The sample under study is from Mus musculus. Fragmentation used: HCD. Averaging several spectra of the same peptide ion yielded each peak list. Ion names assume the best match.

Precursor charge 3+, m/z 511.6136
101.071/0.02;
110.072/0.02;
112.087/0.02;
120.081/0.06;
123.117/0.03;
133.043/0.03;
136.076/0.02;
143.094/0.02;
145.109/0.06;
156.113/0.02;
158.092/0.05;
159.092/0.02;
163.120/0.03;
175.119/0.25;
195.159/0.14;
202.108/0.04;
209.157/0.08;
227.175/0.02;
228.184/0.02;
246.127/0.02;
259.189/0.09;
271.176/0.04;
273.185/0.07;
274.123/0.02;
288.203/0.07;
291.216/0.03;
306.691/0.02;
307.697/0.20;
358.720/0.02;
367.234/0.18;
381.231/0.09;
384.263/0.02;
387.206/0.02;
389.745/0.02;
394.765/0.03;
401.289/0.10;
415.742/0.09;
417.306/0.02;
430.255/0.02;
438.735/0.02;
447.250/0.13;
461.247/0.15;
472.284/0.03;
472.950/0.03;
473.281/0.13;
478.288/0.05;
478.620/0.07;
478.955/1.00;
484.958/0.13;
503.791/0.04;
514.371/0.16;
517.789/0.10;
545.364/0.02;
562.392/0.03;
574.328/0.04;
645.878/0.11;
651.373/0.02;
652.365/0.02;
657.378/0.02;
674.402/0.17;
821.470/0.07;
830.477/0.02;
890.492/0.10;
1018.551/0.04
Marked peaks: 175.119: y1 +R, 288.203: y2 +L, 401.289: y3 +L, 514.371: y4 +L, 674.402: y5 +C(cam), 821.470: y6 +F, 417.306: b1 +(itraq4)-K(itraq4), 209.157: b1(2+), 545.364: b2 +Q, 273.185: b2(2+), 158.092: y1-NH3, 271.176: y2-NH3, 384.263: y3-NH3, 657.378: y5-NH3, 890.492: y7-H3PO4, 1018.551: y8-H3PO4, 307.697: b3-H3PO4(2+), 381.231: b4-H3PO4(2+), 461.247: b5-H3PO4(2+), 517.789: b6-H3PO4(2+), 574.328: b7-H3PO4(2+), 478.955: parent-H3PO4(3+), 227.175: internal LL, 246.127: internal C(cam)L-CO, 274.123: internal C(cam)L, 387.206: internal C(cam)LL, 101.071: immonium Q, 112.087: immonium R-NH3, 120.081: immonium F, 133.043: immonium C(cam), 145.109: tag ion
Proposed peptide: (itraq4)-K(itraq4)QS(ph)FC(cam)LLLR
Confidence in the match: high
Calculated monoisotopic mass: 1531.8190 Da | From protein: Trinucleotide repeat-containing gene 18 protein (Tnrc18, Q80WC3) | Residues: 1726-1734 | Protein's organism: Mus musculus | Order not fixed by the main ion series: none